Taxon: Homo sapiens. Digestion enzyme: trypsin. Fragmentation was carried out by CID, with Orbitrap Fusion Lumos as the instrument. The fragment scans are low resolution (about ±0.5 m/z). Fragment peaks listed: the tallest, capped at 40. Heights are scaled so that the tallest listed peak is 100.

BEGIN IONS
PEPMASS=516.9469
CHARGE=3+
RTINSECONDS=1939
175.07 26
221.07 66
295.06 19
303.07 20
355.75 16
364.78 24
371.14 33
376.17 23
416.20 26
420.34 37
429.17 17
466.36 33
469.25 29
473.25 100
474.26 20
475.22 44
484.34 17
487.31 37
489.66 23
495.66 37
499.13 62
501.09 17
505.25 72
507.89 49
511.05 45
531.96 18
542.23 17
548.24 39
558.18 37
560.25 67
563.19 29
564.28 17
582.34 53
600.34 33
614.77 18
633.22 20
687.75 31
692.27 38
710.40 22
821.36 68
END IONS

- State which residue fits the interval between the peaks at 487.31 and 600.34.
  Difference 113.03, in line with leucine or isoleucine (L/I) (residue mass 113.08).

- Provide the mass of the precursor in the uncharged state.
  1547.819 Da = 3 × (m/z − 1.00728).

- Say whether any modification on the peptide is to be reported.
  Affirmative: a TMT 6/10/11-plex tag on K2 and oxidation on M7.

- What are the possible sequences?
  EK(+229.16)LQEEM(+15.99)LQR (firm)

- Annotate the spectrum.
  y1 (175.07) | y2 (303.07) | b4^2 (364.78) | y3 (416.20) | b5^2 (429.17) | b2-18 (469.25) | y7^2 (475.22) | b2 (487.31) | precursor-18^3 (511.05) | y8^2 (531.96) | y4 (563.19) | b3-18 (582.34) | b3 (600.34) | b8-18^2 (614.77) | b9^2 (687.75) | y5 (692.27) | y9^2 or b4-18 (710.40) | y6 (821.36)